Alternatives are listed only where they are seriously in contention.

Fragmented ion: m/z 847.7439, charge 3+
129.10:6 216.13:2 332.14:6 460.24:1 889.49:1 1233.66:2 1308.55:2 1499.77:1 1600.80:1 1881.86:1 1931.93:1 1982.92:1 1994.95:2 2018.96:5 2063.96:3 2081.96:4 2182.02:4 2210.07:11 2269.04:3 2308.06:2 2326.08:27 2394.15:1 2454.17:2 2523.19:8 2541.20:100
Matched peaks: prec = 2541.20 | y22 = 2326.08 | b21 = 2210.07 | y3 = 332.14 | y19 = 2018.96 | b20 = 2081.96 | y20 = 2182.02 | y21 = 2269.04 | b20-H2O = 2063.96 | b2 = 216.13 | y23 = 2454.17 | y12 = 1233.66 | b12 = 1308.55 | y22-H2O = 2308.06 | y14 = 1499.77 | b19 = 1982.92 | y4 = 460.24 | y18 = 1931.93 | b23 = 2394.15 | y8 = 889.49 | y15 = 1600.80 | b18 = 1881.86
First choice: SKGSYSCEVTHEGSTVTKTVKPSE
Confidence: 0.99
Also possible: n/a
Molecular formula: C106H173N29O41S
Calculated monoisotopic mass: 2540.2064 Da
Intensity explained: 92%
Bonds covered: 15 of 23

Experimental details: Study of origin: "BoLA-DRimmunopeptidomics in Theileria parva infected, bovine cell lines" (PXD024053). The sample was sourced from Bos taurus. Protease digestion: not performed.